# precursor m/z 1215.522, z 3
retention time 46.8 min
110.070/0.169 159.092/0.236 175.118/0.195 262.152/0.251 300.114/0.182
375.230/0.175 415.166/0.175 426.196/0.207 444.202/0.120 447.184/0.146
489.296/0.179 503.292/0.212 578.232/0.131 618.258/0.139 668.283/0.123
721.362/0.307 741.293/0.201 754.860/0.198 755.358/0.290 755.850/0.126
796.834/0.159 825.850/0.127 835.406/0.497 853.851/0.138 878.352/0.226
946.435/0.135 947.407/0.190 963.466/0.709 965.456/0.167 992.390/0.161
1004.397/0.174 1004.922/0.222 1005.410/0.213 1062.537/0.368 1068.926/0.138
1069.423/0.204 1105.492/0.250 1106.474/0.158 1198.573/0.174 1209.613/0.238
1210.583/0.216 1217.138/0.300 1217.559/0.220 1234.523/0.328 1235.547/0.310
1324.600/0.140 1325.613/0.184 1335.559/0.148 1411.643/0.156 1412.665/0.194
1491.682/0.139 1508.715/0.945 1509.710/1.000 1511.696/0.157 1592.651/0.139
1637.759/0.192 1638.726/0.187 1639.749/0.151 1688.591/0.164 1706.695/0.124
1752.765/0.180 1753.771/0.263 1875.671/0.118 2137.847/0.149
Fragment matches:
110.070 imm. H
159.092 imm. W
175.118 y1
262.152 y2
300.114 int(PSD)
375.230 y3
415.166 b4
447.184 int(PSDF)
503.292 y4
578.232 b5
668.283 b11^2
721.362 y6
741.293 b6
754.860 y13^2
755.358 y13^2 iso1
796.834 b13^2
835.406 y7
853.851 b15^2
878.352 b7
946.435 y8-17
963.466 y8
992.390 b8
1004.397 b17^2
1062.537 y9
1068.926 b18^2
1069.423 b18^2 iso1
1105.492 b9
1209.613 y10
1234.523 b10
1324.600 y11
1325.613 y11 iso1
1335.559 b11
1411.643 y12
1491.682 y13-17
1508.715 y13
1509.710 y13 iso1
1592.651 b13
1637.759 y14
1706.695 b15
1752.765 y15
1753.771 y15 iso1
Best match: GGYHYYHNLETQEGGWDEPSDFVQNSMQLSR
Confidence in the match: 99%
Also possible: none close
Modifications: none
Monoisotopic mass: 3643.5699 Da
Protein: Ras GTPase-activating-like protein IQGAP1 (IQGAP1, A0A3Q1MIB0)
Residues whose order the peaks leave open: G1-H4, Q12-E13, S26-M27

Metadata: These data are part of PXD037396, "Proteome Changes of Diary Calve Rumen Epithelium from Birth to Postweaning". Organism(s): Bos taurus. Cleaved with trypsin. MS2 spectra: HCD, acquired on Q Exactive HF.